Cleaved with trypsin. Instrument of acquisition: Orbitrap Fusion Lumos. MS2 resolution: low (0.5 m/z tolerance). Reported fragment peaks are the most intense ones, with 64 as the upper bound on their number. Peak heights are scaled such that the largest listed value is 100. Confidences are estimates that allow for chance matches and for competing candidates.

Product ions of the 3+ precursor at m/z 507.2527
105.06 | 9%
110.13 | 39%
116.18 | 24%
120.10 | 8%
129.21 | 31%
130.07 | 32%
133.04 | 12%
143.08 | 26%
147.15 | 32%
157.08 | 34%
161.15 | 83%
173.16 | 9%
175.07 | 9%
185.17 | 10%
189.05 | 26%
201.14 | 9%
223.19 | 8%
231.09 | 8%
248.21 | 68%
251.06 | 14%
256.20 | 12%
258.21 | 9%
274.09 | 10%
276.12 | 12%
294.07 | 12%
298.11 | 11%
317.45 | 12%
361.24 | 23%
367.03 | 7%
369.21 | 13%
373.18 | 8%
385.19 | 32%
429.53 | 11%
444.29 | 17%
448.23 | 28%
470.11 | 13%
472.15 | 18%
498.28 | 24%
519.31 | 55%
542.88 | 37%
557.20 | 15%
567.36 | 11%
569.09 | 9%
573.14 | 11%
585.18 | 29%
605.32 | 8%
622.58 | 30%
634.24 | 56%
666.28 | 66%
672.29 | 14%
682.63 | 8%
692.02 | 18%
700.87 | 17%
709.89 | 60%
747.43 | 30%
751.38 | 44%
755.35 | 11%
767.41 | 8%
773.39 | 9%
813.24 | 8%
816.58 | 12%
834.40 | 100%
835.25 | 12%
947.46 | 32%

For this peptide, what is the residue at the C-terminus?
K, lysine.

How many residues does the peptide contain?
The peptide has 14 residues.

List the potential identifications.
TSSC[+57.0215]HLSIDASLTK
Confidence: 99%

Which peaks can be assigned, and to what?
110.13 Imm-H; 147.15 y1; 161.15 a2; 189.05 b2; 231.09 y2-NH3; 248.21 y2; 276.12 b3; 361.24 y3; 448.23 y4; 519.31 y5; 542.88 y10^2+; 573.14 b5; 622.58 y11^2+; 634.24 y6; 666.28 y12^2+; 709.89 y13^2+; 747.43 y7; 773.39 b7; 834.40 y8; 835.25 y8 13C; 947.46 y9

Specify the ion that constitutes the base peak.
m/z 834.40 is labelled y8, which refers to the last 8 residues (SIDASLTK), charge 1+.

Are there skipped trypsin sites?
It has none.

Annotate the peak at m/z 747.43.
The ion y7 gives the peak at m/z 747.43; it corresponds to the last 7 residues (IDASLTK), charge 1+.